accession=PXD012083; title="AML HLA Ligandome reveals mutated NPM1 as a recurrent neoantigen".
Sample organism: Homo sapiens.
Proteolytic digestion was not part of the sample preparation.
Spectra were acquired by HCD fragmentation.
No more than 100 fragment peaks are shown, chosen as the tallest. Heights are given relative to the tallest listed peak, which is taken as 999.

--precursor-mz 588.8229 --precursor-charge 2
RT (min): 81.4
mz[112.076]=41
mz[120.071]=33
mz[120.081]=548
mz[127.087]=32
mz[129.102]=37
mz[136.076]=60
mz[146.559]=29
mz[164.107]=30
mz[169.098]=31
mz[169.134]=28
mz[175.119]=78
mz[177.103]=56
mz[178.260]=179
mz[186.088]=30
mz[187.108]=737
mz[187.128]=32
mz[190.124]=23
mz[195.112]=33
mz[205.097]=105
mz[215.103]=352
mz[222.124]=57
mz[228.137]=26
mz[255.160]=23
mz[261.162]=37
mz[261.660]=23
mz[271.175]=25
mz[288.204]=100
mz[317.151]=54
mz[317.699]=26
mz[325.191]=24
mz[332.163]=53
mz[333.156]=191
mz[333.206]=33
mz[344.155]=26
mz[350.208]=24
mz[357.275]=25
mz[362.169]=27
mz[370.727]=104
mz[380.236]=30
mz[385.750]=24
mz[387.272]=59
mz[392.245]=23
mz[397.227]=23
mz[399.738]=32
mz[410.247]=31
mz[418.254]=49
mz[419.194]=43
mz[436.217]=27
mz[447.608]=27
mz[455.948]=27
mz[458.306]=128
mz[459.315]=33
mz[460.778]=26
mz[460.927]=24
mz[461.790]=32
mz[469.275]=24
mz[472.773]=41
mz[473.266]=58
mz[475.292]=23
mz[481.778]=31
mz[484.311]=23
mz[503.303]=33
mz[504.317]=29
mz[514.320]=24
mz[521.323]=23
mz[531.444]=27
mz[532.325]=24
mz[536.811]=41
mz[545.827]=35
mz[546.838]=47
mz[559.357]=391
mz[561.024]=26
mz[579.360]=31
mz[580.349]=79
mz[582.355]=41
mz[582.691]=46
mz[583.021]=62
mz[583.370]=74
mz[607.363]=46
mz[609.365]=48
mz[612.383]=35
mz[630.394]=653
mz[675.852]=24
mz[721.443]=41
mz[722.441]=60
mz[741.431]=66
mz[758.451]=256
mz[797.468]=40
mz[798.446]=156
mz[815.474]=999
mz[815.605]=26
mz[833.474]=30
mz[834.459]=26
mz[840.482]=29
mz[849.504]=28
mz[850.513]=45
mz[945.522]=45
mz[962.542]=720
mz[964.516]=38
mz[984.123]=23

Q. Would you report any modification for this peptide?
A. No, none to report.

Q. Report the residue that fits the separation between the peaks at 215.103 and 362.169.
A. Between the peaks lies a gap of 147.066, matching phenylalanine (F), for which the residue mass is 147.068.

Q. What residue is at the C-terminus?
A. Arginine, R.

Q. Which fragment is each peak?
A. y1+ +R = 175.119, y2+ +L = 288.204, y3+ +V = 387.272, y4+ +A = 458.306, y5+ +T = 559.357, y6+ +A = 630.394, y7+ +Q = 758.451, y8+ +G = 815.474, y9+ +F = 962.542, y9++ = 481.778, b2+ +DV = 215.103, b3+ +F = 362.169, b4+ +G = 419.194, y2-NH3+ = 271.175, y6-H2O+ = 612.383, y7-NH3+ = 741.431, y7-H2O++ = 370.727, y8-H2O+ = 797.468, y8-NH3+ = 798.446, y9-NH3+ = 945.522, y9-H2O++ = 472.773, y9-NH3++ = 473.266, a2+ = 187.108, internal FG-CO = 177.103, internal GQ = 186.088, internal FG = 205.097, internal FGQ = 333.156, imm. F = 120.081

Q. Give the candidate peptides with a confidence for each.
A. DVFGQATAVLR - 99%

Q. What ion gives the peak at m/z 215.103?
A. At m/z 215.103 the ion is b2+, which denotes the first 2 residues (DV), charge 1+.

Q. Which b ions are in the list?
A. b2, b3 and b4.

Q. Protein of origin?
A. DNA-binding death effector domain-containing protein 2 (DEDD2, Q8WXF8), residues 230 to 240.